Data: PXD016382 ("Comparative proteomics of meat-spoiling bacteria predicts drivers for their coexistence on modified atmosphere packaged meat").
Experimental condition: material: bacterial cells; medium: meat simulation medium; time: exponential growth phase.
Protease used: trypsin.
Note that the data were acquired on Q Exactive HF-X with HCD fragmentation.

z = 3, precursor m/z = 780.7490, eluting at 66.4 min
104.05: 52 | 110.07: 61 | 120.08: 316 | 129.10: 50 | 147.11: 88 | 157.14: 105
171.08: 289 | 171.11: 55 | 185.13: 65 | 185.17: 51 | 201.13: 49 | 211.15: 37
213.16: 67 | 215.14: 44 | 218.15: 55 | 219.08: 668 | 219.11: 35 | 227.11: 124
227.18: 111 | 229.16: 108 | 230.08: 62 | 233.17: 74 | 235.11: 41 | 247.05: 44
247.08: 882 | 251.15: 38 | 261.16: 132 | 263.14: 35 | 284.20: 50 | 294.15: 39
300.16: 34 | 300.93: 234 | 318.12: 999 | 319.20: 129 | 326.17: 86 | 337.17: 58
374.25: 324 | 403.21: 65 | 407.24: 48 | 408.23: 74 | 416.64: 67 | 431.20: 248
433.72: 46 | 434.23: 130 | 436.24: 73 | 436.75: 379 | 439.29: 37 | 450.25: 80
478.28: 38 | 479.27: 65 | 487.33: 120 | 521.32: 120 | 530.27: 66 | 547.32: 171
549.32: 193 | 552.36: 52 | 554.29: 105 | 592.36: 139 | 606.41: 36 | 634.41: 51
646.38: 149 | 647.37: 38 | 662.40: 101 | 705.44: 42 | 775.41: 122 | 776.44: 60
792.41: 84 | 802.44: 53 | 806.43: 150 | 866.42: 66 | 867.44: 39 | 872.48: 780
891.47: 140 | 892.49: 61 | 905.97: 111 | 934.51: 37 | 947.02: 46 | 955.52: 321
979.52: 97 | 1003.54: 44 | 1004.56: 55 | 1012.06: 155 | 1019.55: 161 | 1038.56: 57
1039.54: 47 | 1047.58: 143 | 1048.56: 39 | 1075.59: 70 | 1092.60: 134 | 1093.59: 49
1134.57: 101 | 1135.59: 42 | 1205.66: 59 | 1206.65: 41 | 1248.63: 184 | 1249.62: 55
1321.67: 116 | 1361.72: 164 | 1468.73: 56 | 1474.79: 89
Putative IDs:
  DMAIVAQHLLNDFPEVLDTAK, 99%
Modified residues: none; Formula: C104H166N26O33S; Monoisotopic mass: 2339.1831 Da; Mass error: +17.9 ppm; Matched intensity: 69%; Backbone bonds with an ion: 17 of 20; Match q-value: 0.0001; Protein's organism: Carnobacterium maltaromaticum; Observed mass: 2339.225 Da; Residues whose order the peaks leave open: D1-M2, A6-Q7, P14-E15
What each peak is: y(1) 147.11, y(2) 218.15, y(3) 319.20, y(4) 434.23, y(5) 547.32, y(6) 646.38, y(8) 872.48, y(8) 2+ 436.75, y(9) 1019.55, y(10) 1134.57, y(11) 1248.63, y(12) 1361.72, y(13) 1474.79, y(14) 2+ 806.43, y(16) 2+ 905.97, y(17) 2+ 955.52, y(18) 2+ 1012.06, y(19) 2+ 1047.58, b(2) 247.08, b(3) 318.12, b(4) 431.20, b(5) 530.27, b(8) 866.42, b(8) 2+ 433.72, b(9) 979.52, b(10) 1092.60, b(11) 1206.65, b(12) 1321.67, b(13) 1468.73, y(1)-H2O 129.10, y(2)-NH3 201.13, y(18)-NH3 2+ 1003.54, a(2) 219.08, a(4) 403.21, internal AI-CO 157.14, internal VA 171.11, internal AI 185.13, internal IV-CO 185.17, internal IV 213.16, internal PE 227.11, internal LL 227.18, internal ND 230.08, internal HL 251.15, internal AIV 284.20, internal PEV 326.17, internal AQH 337.17, internal VAQH 436.24, internal AQHL 450.25, internal PEVLD 554.29, imm. M 104.05, imm. H 110.07, imm. F 120.08